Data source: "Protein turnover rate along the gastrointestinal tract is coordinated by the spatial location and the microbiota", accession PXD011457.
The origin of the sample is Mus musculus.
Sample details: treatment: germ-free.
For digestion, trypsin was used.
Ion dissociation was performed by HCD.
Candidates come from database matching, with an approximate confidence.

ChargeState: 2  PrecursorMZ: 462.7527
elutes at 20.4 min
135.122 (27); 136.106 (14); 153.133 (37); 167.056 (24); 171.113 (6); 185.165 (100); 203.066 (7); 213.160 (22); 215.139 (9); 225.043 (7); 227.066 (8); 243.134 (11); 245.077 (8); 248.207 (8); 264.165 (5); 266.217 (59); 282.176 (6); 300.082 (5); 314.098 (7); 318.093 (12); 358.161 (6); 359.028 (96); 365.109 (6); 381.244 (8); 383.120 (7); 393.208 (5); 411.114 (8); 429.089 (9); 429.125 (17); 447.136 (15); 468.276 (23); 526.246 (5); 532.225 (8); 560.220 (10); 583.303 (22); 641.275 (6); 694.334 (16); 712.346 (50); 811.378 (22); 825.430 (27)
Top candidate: VLEDSDLK[Label:13C(6)] (0.99)
Monoisotopic mass: 923.4907 Da
Cleavages seen: 7 of 7
From protein: Endoplasmic reticulum chaperone BiP (Hspa5, P20029)
Position in protein: 346-353
Protein's organism: Mus musculus
Observed mass: 923.491 Da
Order not shown by the fragments: none
Interpreted peaks:
153.133 → y1
266.217 → y2
381.244 → y3
468.276 → y4
583.303 → y5
712.346 → y6
825.430 → y7
213.160 → b2
135.122 → y1-H2O
136.106 → y1-NH3
248.207 → y2-H2O
694.334 → y6-H2O
526.246 → b5-H2O
641.275 → b6-H2O
185.165 → a2
203.066 → int DS
215.139 → int LE-CO
227.066 → int ED-H2O
243.134 → int LE
245.077 → int ED
300.082 → int DSD-H2O
318.093 → int DSD
358.161 → int LED
447.136 → int EDSD